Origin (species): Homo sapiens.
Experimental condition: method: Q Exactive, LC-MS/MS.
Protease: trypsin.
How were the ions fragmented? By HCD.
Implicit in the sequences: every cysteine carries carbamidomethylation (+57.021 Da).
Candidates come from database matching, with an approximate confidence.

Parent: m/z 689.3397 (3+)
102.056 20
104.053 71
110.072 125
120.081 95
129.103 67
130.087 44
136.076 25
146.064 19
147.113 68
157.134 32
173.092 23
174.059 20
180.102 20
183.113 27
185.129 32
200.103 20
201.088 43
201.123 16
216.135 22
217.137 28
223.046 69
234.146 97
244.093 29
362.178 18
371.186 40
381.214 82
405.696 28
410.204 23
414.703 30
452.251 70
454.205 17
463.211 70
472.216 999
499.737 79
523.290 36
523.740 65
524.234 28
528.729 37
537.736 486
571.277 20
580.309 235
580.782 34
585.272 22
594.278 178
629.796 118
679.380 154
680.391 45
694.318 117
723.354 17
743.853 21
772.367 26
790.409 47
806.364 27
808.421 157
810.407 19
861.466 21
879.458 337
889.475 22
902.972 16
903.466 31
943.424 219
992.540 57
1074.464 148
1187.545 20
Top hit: HGRSTTTSDMIAEVGAAFSK
Chance of being right: 99%
Modified residues: none | Theoretical neutral mass: 2064.9899 Da | Mass error: +3.6 ppm | Share of listed intensity explained: 87% | Neutral mass: 2064.997 Da | Order not shown by the fragments: H1-T7
Fragment ions:
102.056 20 imm. E
104.053 71 imm. M
110.072 125 imm. H
120.081 95 imm. F
129.103 67 y1-18
130.087 44 y1-17
136.076 25 ?
146.064 19 ?
147.113 68 y1
157.134 32 internal IA-28
173.092 23 internal AE-28
174.059 20 ?
180.102 20 ?
183.113 27 ?
185.129 32 internal IA
200.103 20 internal GAA
201.088 43 internal AE
201.123 16 ?
216.135 22 y2-18
217.137 28 ?
223.046 69 ?
234.146 97 y2
244.093 29 ?
362.178 18 b7-18^2
371.186 40 b7^2
381.214 82 y3
405.696 28 b8-18^2
410.204 23 ?
414.703 30 b8^2
452.251 70 y4
454.205 17 ?
463.211 70 b9-18^2
472.216 999 b9^2
499.737 79 ?
523.290 36 y5
523.740 65 ?
524.234 28 ?
528.729 37 b10-18^2
537.736 486 b10^2
571.277 20 ?
580.309 235 y6
580.782 34 ?
585.272 22 b11-18^2
594.278 178 b11^2
629.796 118 b12^2
679.380 154 y7
680.391 45 ?
694.318 117 b13^2
723.354 17 b7-18
743.853 21 b14^2
772.367 26 b15^2
790.409 47 y8-18
806.364 27 ?
808.421 157 y8
810.407 19 ?
861.466 21 ?
879.458 337 y9
889.475 22 ?
902.972 16 ?
903.466 31 ?
943.424 219 b9
992.540 57 y10
1074.464 148 b10
1187.545 20 b11